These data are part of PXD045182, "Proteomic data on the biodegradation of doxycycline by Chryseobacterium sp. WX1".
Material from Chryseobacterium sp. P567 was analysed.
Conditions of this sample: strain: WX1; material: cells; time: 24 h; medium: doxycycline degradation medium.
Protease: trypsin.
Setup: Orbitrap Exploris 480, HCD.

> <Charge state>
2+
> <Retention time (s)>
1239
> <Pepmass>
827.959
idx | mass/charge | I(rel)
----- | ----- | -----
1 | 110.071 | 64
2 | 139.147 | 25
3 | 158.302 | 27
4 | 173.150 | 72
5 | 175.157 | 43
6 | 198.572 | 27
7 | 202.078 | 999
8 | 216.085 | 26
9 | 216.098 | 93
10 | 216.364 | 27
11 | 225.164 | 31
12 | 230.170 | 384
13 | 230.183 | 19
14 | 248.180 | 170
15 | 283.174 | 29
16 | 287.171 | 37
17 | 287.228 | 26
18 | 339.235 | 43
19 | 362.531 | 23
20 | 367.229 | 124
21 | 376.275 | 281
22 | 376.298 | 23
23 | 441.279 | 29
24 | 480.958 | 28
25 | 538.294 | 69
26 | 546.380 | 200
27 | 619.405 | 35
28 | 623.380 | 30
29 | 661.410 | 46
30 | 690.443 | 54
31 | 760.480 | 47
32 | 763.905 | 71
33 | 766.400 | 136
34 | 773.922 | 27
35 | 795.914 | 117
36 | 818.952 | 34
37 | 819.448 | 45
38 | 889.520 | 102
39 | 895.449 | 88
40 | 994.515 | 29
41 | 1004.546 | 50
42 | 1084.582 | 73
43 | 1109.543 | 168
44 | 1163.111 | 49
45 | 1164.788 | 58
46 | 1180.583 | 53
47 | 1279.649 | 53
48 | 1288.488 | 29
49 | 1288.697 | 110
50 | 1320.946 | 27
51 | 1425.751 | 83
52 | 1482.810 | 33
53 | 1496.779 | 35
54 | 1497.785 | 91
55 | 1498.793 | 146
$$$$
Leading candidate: [TMT6plex]-HGNIN[Deamidated]EVDAVK[TMT6plex] - 99%
Calculated mass: 1653.9092 Da
Share of listed intensity explained: 44%
Backbone bonds with an ion: 9 of 10
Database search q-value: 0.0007
Neutral mass: 1653.903 Da
Order not shown by the fragments: G2-N3
Assignments: 110.071 [Imm-H], 230.170 [cleaved tag], 339.235 [a1], 367.229 [b1], 376.275 [y1], 538.294 [b3], 546.380 [y3], 661.410 [y4], 760.480 [y5], 766.400 [b5], 818.952 [prec-18^2], 819.448 [prec-17^2], 889.520 [y6], 895.449 [b6], 994.515 [b7], 1004.546 [y7], 1109.543 [b8], 1180.583 [b9], 1279.649 [b10], 1288.697 [y10]